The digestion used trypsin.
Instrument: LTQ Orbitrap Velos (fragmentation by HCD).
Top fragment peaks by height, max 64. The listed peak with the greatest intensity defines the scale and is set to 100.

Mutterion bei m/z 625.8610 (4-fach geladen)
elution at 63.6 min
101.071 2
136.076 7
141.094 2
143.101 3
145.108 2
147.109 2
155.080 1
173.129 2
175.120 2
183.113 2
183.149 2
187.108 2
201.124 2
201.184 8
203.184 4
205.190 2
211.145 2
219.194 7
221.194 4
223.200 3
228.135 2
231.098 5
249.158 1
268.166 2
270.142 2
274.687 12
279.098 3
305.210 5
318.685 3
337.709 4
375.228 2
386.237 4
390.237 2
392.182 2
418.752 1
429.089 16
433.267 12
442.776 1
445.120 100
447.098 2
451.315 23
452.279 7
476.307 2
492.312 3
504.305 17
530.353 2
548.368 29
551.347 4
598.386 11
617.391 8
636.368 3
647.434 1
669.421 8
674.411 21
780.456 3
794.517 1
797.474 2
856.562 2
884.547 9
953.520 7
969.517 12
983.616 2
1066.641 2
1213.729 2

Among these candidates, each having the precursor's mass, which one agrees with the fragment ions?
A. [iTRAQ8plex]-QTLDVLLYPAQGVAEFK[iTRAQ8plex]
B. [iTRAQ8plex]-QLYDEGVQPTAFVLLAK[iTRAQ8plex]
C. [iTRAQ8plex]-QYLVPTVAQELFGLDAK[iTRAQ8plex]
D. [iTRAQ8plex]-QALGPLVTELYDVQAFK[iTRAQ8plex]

The peptide is [iTRAQ8plex]-QALGPLVTELYDVQAFK[iTRAQ8plex] (D).

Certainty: 99%
Fragment annotation:
- 101.07: immonium Q
- 136.08: immonium Y
- 268.17: int LGP
- 305.21: cleaved tag
- 392.18: int LYD
- 433.27: b1
- 451.32: y1
- 476.31: a2
- 504.31: b2
- 598.39: y2
- 617.39: b3
- 669.42: y3
- 674.41: b4
- 780.46: y4-NH3
- 797.47: y4
- 856.56: a6
- 884.55: b6
- 983.62: b7
- 1066.64: b8-H2O